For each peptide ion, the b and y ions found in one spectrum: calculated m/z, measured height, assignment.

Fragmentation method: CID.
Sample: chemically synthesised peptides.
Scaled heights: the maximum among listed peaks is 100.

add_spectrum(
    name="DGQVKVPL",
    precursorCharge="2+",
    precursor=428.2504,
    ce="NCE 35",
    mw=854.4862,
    peakList=[(740.466, 1, "y7"), (683.445, 2, "y6"), (627.346, 100, "b6"), (555.386, 54, "y5"), (528.278, 19, "b5"), (456.318, 40, "y4"), (400.183, 40, "b4"), (370.737, 8, "y7^2+"), (362.703, 40, "b7^2+"), (342.226, 15, "y6^2+"), (328.223, 11, "y3"), (314.177, 5, "b6^2+"), (301.114, 23, "b3"), (229.155, 97, "y2"), (228.663, 3, "y4^2+"), (173.056, 4, "b2")]
)

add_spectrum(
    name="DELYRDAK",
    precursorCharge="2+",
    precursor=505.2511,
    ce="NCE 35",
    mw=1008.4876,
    peakList=[(863.389, 11, "b7"), (792.352, 100, "b6"), (765.425, 9, "y6"), (677.325, 10, "b5"), (652.341, 14, "y5"), (489.278, 8, "y4"), (447.738, 21, "y7^2+"), (432.198, 4, "b7^2+"), (383.216, 10, "y6^2+"), (358.161, 3, "b3"), (245.077, 17, "b2"), (218.150, 37, "y2")]
)

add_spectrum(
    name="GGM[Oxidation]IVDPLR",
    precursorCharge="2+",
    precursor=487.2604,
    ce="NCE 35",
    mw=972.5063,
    peakList=[(859.471, 1, "y7"), (799.402, 6, "b8"), (712.435, 49, "y6"), (599.351, 100, "y5"), (589.265, 25, "b6"), (500.283, 99, "y4"), (474.238, 78, "b5"), (458.750, 2, "y8^2+"), (430.239, 31, "y7^2+"), (385.256, 46, "y3"), (375.170, 38, "b4"), (356.721, 3, "y6^2+"), (288.203, 5, "y2"), (262.086, 33, "b3"), (175.119, 5, "y1")]
)

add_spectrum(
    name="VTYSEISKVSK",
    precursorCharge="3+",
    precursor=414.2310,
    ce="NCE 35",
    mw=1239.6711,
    peakList=[(571.309, 19, "y10^2+"), (520.785, 100, "y9^2+"), (439.253, 4, "y8^2+"), (201.123, 10, "b2")]
)

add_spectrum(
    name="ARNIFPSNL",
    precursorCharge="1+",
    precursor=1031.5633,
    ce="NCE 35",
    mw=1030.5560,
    peakList=[(900.469, 100, "b8"), (804.425, 22, "y7"), (786.426, 17, "b7"), (602.341, 44, "b5"), (577.298, 44, "y5"), (455.272, 17, "b4"), (430.230, 78, "y4"), (342.188, 17, "b3")]
)

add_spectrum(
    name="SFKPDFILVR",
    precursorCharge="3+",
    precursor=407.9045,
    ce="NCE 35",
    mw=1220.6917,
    peakList=[(835.435, 10, "b7"), (722.351, 44, "b6"), (575.282, 4, "b5"), (567.837, 2, "y9^2+"), (500.355, 12, "y4"), (494.303, 14, "y8^2+"), (474.763, 11, "b8^2+"), (460.255, 1, "b4"), (418.221, 14, "b7^2+"), (387.271, 100, "y3"), (381.729, 1, "y6^2+"), (363.203, 2, "b3"), (361.679, 8, "b6^2+"), (324.216, 2, "y5^2+"), (288.145, 1, "b5^2+"), (274.187, 28, "y2"), (250.681, 10, "y4^2+"), (235.108, 4, "b2"), (194.139, 7, "y3^2+"), (175.119, 2, "y1")]
)

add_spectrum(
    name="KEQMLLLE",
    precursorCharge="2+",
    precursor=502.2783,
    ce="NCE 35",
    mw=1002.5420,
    peakList=[(856.496, 89, "b7"), (746.412, 3, "y6"), (743.412, 100, "b6"), (630.328, 59, "b5"), (618.353, 8, "y5"), (517.244, 11, "b4"), (487.313, 16, "y4"), (428.752, 34, "b7^2+"), (386.203, 7, "b3"), (374.229, 34, "y3"), (372.210, 6, "b6^2+"), (261.145, 56, "y2"), (259.126, 5, "b4^2+"), (258.145, 4, "b2"), (148.060, 16, "y1")]
)

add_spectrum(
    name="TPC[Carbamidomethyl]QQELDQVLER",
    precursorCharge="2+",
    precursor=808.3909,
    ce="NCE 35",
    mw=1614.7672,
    peakList=[(1441.663, 10, "b12"), (1417.674, 24, "y11"), (1312.620, 11, "b11"), (1257.643, 31, "y10"), (1199.536, 21, "b10"), (1129.585, 72, "y9"), (1100.468, 9, "b9"), (1001.526, 93, "y8"), (972.409, 50, "b8"), (872.484, 74, "y7"), (857.382, 12, "b7"), (759.400, 80, "y6"), (757.867, 100, "y12^2+"), (744.298, 26, "b6"), (709.341, 67, "y11^2+"), (644.373, 73, "y5"), (629.325, 2, "y10^2+"), (615.255, 18, "b5"), (516.314, 33, "y4"), (487.197, 16, "b4"), (417.246, 55, "y3"), (359.138, 4, "b3"), (304.162, 16, "y2")]
)